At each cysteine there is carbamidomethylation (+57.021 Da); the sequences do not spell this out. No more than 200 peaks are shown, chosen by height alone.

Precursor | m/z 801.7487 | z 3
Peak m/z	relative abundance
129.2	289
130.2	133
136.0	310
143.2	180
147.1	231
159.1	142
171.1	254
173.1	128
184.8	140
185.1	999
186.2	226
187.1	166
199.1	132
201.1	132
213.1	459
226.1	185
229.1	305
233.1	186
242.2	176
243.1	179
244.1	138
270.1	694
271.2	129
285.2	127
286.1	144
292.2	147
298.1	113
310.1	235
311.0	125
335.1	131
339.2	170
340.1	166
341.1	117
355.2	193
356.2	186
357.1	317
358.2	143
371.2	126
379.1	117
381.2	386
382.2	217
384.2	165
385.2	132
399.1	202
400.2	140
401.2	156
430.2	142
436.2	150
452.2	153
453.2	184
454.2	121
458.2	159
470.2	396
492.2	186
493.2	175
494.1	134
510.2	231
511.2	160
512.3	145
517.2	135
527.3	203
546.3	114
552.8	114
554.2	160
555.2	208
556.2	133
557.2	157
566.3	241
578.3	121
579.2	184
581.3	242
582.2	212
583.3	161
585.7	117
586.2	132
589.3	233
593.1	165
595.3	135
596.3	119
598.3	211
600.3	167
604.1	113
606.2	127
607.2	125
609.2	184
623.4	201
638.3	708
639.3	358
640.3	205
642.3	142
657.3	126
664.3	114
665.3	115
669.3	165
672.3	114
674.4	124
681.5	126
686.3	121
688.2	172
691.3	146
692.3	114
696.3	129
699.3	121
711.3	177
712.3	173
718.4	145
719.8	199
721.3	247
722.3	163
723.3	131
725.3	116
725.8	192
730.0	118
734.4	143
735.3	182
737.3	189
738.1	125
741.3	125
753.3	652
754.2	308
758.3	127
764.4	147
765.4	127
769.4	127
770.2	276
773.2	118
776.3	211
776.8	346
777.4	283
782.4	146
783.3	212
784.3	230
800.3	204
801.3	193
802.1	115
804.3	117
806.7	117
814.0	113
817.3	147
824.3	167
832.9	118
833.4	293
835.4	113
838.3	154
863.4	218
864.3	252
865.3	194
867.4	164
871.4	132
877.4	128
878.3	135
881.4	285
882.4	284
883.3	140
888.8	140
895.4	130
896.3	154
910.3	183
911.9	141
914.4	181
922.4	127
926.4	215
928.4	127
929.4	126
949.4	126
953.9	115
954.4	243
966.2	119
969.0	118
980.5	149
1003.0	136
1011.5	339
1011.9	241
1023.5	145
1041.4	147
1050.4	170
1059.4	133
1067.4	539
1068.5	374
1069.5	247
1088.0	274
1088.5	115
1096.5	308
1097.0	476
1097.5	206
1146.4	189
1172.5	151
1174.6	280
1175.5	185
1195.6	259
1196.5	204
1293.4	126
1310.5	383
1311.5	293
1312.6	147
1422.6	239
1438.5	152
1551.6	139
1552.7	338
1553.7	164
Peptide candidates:
1) IVGLNNQLLQDKWQDGAEAYK, probability 99%
Mods: none | Molecular formula: C107H167N29O34 | Theoretical neutral mass: 2402.2230 Da | Backbone bonds with an ion: 18 of 20 | Neutral mass: 2402.224 Da | Order not shown by the fragments: I1-V2, N6-Q7
Labelled peaks: y1 = 147.1; y2 = 310.1; y3 = 381.2; y4 = 510.2; y5 = 581.3; y6 = 638.3; y7 = 753.3; y8 = 881.4; y9 = 1067.4; y10 = 1195.6; y11 = 1310.5; y12^2+ = 719.8; y13^2+ = 776.8; y14^2+ = 832.9; y16^2+ = 953.9; y17^2+ = 1011.5; y19^2+ = 1096.5; b2 = 213.1; b3 = 270.1; y2-H2O = 292.2; y4-H2O = 492.2; y7-H2O = 735.3; y8-H2O = 863.4; y8-NH3 = 864.3; y9-NH3 = 1050.4; b7-H2O = 721.3; b8-NH3 = 835.4; a2 = 185.1; a3 = 242.2; imm Y = 136.0; imm W = 159.1; y6 isotope = 639.3; y7 isotope = 754.2; y9 isotope = 1068.5; y10 isotope = 1196.5; y11 isotope = 1311.5

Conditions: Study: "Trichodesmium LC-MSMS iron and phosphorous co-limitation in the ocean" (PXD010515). Sampled organism(s): Trichodesmium erythraeum IMS101. Sample conditions: strain: IMS101. Proteins were proteolysed with trypsin. The mass spectrometer used for acquisition was Orbitrap Fusion. Fragments were measured at unit resolution, so match them within 0.5 m/z.